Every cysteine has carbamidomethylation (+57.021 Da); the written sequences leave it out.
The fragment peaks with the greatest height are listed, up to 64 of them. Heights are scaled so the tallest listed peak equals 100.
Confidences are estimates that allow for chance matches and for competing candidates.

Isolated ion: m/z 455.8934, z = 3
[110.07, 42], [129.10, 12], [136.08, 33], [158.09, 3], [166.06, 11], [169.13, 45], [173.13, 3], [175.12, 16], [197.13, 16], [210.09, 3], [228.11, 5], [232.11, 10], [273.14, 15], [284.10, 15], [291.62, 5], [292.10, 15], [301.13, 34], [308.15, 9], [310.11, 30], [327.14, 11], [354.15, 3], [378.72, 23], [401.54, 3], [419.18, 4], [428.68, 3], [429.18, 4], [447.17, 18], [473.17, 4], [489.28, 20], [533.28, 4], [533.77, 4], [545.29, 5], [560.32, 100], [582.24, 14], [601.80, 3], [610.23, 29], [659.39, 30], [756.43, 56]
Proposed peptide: YHGDHPVANSLR [99%]
PTMs: none; Monoisotopic mass: 1364.6585 Da; Share of listed intensity explained: 83%; Backbone bonds with an ion: 8 of 11; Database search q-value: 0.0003; Termini: one end was not made by the enzyme; Order not fixed by the main ion series: G3-D4, N9-L11
Peaks accounted for: y5 = 560.32; y7 = 756.43; int PV-CO = 169.13; Imm-H = 110.07; b2 = 301.13; Imm-Y = 136.08; y6 = 659.39; int HGD = 310.11; b5 = 610.23; y7²⁺ = 378.72; y4 = 489.28; int HGDH = 447.17; int PV = 197.13; y1 = 175.12; a2 = 273.14; a5 = 582.24; b4 = 473.17; y10²⁺ 13C = 533.77; y10²⁺ = 533.28; y11³⁺ = 401.54; b6²⁺ = 354.15; y1-NH3 = 158.09; y11²⁺ = 601.80

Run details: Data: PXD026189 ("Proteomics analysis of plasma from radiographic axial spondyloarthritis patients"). Organism of origin: Homo sapiens. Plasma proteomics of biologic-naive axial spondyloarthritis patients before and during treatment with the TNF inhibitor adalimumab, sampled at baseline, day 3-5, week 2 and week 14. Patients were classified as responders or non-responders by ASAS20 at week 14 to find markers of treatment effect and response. Plasma depleted of six abundant proteins (Hu6 affinity cartridge), short SDS-PAGE migration, single band excised, trypsin digestion, label-free LC-MS/MS on Q Exactive HF. Experimental condition: material: depleted plasma; time: baseline; treatment: none (pre-treatment); clinical group: axial spondyloarthritis, non-responder. Proteolytic enzyme: trypsin. Measurements were performed with Q Exactive HF as the instrument.